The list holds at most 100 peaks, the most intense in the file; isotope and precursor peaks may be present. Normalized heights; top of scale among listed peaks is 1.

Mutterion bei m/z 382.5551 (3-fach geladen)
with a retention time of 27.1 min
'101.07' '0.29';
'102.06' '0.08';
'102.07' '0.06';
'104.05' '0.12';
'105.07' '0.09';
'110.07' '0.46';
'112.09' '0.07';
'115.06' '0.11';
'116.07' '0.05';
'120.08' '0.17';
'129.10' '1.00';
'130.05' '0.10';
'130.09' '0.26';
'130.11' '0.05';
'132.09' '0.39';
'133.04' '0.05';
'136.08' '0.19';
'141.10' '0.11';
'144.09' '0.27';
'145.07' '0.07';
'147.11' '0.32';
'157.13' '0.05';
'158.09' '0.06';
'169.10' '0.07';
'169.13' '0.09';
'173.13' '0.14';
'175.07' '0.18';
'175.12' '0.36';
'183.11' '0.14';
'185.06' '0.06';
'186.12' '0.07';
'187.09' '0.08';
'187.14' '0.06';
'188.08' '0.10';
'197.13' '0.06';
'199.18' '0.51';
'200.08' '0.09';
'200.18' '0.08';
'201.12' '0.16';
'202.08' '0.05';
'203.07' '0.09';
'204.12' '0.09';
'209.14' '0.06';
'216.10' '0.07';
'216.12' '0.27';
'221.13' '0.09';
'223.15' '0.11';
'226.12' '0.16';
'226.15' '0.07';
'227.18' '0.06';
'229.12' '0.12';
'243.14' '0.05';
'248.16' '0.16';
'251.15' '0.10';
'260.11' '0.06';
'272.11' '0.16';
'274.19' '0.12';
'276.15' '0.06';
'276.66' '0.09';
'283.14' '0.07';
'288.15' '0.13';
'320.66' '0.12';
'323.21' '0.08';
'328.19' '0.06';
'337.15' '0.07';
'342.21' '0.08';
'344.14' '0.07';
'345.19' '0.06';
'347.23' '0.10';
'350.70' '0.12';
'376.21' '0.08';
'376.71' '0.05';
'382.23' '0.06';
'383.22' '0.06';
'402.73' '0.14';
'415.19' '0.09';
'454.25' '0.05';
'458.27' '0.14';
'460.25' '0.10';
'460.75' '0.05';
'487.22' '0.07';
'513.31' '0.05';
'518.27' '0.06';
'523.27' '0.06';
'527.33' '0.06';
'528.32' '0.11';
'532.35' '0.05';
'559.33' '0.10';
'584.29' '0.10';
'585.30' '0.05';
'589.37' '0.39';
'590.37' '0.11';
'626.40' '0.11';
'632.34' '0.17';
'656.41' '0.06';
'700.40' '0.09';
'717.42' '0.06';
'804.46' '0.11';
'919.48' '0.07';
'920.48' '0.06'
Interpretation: LLDSQGK[Carbamidomethyl]VTK, probability 0.90
Modifications: carbamidomethylation on K7; Theoretical neutral mass: 1144.6452 Da; Precursor mass error: -1.5 ppm; Explained intensity: 35%; Bond coverage: 8 of 9; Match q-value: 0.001; Species: Homo sapiens
Fragment assignments: 101.07 = immonium Q | 116.07 = y2-NH3(2+) | 129.10 = y1-H2O | 130.09 = y1-NH3 | 130.11 = y1-H2O 13C | 147.11 = y1 | 199.18 = a2 | 200.18 = a2 13C | 227.18 = b2 | 248.16 = y2 | 342.21 = internal GK[Carbamidomethyl]V | 347.23 = y3 | 350.70 = y6-NH3(2+) | 402.73 = y7(2+) | 460.25 = y8(2+) | 460.75 = y8(2+) 13C | 532.35 = y4 | 589.37 = y5 | 590.37 = y5 13C | 700.40 = y6-NH3 | 717.42 = y6 | 804.46 = y7 | 919.48 = y8 | 920.48 = y8 13C

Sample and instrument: The study covers Mycobacterium tuberculosis and Homo sapiens. Sample details: extract: FASP tryptic digest. The sample was digested using trypsin. These are HCD spectra acquired on Q Exactive.